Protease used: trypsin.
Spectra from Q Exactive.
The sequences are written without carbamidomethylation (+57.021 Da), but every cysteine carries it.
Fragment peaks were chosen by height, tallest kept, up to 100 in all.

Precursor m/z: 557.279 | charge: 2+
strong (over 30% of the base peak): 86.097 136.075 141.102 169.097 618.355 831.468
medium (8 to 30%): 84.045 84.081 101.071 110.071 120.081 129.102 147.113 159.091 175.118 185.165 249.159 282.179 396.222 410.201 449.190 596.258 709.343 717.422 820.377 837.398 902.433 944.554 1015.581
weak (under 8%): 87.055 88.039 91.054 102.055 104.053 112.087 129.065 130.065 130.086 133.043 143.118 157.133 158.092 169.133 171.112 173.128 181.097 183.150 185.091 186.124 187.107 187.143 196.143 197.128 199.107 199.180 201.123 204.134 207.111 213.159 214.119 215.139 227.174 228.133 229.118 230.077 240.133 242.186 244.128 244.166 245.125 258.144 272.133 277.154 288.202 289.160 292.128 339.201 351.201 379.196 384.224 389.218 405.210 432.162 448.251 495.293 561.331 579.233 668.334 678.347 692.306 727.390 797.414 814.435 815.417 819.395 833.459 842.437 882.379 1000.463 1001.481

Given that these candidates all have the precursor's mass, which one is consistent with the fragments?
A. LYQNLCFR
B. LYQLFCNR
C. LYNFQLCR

B, which is LYQLFCNR.

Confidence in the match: confident, 99%
Peaks accounted for: 175.12 y1 | 289.16 y2 | 449.19 y3 | 596.26 y4 | 709.34 y5 | 837.40 y6 | 1000.46 y7 | 277.15 b2 | 405.21 b3 | 158.09 y1-NH3 | 272.13 y2-NH3 | 432.16 y3-NH3 | 579.23 y4-NH3 | 820.38 y6-NH3 | 249.16 a2 | 389.22 QLF internal | 84.05 imm Q-NH3 | 86.10 imm L/I | 87.06 imm N | 101.07 imm Q | 112.09 imm R-NH3 | 120.08 imm F | 133.04 imm C(cam) | 136.08 imm Y